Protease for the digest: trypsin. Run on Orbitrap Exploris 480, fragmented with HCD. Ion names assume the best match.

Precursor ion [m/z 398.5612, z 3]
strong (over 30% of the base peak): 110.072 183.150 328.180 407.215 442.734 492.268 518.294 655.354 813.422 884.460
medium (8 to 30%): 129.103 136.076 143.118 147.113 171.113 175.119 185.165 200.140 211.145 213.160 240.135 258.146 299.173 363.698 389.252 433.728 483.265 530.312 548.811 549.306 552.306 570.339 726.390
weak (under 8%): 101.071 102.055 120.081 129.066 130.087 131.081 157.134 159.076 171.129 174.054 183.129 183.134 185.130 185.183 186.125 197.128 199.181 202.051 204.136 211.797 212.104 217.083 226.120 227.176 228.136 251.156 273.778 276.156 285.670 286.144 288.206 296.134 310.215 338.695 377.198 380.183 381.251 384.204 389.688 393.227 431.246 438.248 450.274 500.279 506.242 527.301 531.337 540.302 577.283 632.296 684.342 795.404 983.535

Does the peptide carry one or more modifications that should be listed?
Negative.

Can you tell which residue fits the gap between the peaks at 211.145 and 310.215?
The gap equals 99.070 and corresponds to valine (V), which has a residue mass of 99.068.

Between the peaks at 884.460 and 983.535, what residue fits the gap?
The gap is 99.075, which matches valine (V), residue mass 99.068.

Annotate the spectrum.
m/z 175.119: y1 +R
m/z 288.206: y2 +I
m/z 389.252: y3 +T
m/z 518.294: y4 +E
m/z 655.354: y5 +H
m/z 328.180: y5++
m/z 726.390: y6 +A
m/z 363.698: y6++
m/z 813.422: y7 +S
m/z 407.215: y7++
m/z 884.460: y8 +A
m/z 442.734: y8++
m/z 983.535: y9 +V
m/z 492.268: y9++
m/z 548.811: y10++ +I
m/z 211.145: b2 +PI
m/z 310.215: b3 +V
m/z 381.251: b4 +A
m/z 338.695: b7++ +SAH
m/z 186.125: y3-H2O++
m/z 500.279: y4-H2O
m/z 433.728: y8-H2O++
m/z 483.265: y9-H2O++
m/z 540.302: y10-NH3++
m/z 450.274: b5-H2O
m/z 183.150: a2
m/z 131.081: internal AS-CO
m/z 143.118: internal VA-CO
m/z 159.076: internal AS
m/z 171.113: internal VA
m/z 185.165: internal IV-CO
m/z 213.160: internal IV
m/z 240.135: internal VAS-H2O
m/z 258.146: internal VAS
m/z 296.134: internal SAH
m/z 102.055: immonium E
m/z 110.072: immonium H

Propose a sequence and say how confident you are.
PIVASAHETIR, 99%

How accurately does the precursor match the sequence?
Theoretical m/z 398.5594; mass error +4.5 ppm.